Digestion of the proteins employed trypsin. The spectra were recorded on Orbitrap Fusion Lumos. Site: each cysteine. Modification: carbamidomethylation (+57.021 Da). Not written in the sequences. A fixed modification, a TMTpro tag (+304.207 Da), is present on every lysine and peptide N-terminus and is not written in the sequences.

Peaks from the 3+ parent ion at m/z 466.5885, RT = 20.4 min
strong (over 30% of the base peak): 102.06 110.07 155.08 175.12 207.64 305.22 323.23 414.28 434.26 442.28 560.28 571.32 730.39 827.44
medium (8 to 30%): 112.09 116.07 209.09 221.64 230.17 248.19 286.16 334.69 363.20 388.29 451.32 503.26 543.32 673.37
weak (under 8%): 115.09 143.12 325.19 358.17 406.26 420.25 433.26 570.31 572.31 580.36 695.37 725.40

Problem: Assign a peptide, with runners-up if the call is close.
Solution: HEPGLGGAAER
Assignment confidence: very strong

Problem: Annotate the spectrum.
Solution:
102.06  imm(E)
110.07  imm(H)
112.09  imm(R-NH3)
155.08  internal PG
175.12  y(1)
221.64  b(1) 2+
286.16  b(2) 2+
305.22  tag ion
325.19  internal PGLG
334.69  b(3) 2+
358.17  y(3)-NH3
363.20  b(4) 2+
414.28  a(1)
442.28  b(1)
503.26  y(5)
543.32  a(2)
560.28  y(6)
571.32  b(2)
673.37  y(7)
725.40  b(4)
730.39  y(8)
827.44  y(9)

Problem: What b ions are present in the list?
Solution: b1, b2, b3 and b4.

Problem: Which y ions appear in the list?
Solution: y1, y5, y6, y7, y8 and y9.